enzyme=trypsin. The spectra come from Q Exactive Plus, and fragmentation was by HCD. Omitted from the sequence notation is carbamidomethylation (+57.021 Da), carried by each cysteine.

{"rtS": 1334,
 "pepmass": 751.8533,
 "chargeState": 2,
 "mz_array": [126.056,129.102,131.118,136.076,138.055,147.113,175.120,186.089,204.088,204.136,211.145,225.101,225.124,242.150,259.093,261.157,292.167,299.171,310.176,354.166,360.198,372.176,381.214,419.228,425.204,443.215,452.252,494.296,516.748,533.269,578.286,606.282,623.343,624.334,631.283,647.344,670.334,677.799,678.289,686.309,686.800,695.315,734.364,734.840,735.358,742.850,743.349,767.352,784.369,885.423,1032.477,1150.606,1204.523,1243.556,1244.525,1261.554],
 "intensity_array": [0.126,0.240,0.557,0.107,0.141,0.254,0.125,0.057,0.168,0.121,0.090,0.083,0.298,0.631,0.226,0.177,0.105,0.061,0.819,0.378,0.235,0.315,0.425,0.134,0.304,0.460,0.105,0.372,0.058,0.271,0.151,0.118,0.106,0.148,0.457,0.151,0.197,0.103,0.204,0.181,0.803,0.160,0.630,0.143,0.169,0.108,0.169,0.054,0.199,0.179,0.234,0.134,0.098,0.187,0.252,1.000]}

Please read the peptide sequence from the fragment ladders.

The 2+ precursor at m/z 751.8533 corresponds to a neutral mass of 1501.692 Da.

From the C-terminus, the y series, with water plus one proton (19.018) as its origin:
y1 147.113: +128.095 = K
y2 204.136: +57.023 = G
y3 261.157: +57.021 = G
y5 419.228: +158.071 = a mass that would fit A + S, or G + T
y6 533.269: +114.041 = N
y7 670.334: +137.065 = H
y8 784.369: +114.035 = N
y9 885.423: +101.054 = T
y10 1032.477: +147.054 = F
y12 1204.523: +172.046 = a mass that would fit D + G
y13 1261.554: +57.031 = G
The gap from the last y ion to the whole peptide (MH+) is 241.15, which corresponds to a mass that would fit L/I + Q

b ladder (N-terminus first), start = proton (1.007):
b2 242.150: +241.143 = a mass that would fit L/I + Q
b3 299.171: +57.021 = G

What the steps support is (241.143 Da)G(172.046 Da)FTNHN(158.071 Da)GGK; they leave the rest open.

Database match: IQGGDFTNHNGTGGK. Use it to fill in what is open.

The gap of 241.143 is IQ, calculated 241.143.
The gap of 172.046 is GD, calculated 172.048.
The gap of 158.071 is GT, calculated 158.069.
Whole peptide: calculated 1501.691 Da, measured 1501.692.

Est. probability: 99%
Ion assignments: 1261.554 [y13] | 686.800 [y14-NH3++] | 242.150 [b2] | 443.215 [y9++] | 631.283 [y13++] | 225.124 [b2-NH3] | 533.269 [y6] | 147.113 [y1] | 1244.525 [y13-NH3] | 129.102 [y1-H2O] | 1032.477 [y10] | 784.369 [y8] | 670.334 [y7] | 1243.556 [y13-H2O] | 686.309 [y14-H2O++] | 885.423 [y9] | 261.157 [y3] | 743.349 [precursor-NH3++] | 695.315 [y14++] | 419.228 [y5] | 204.136 [y2] | 742.850 [precursor-H2O++] | 1204.523 [y12] | 299.171 [b3] | 516.748 [y10++] | 186.089 [internal QG] | 767.352 [y8-NH3]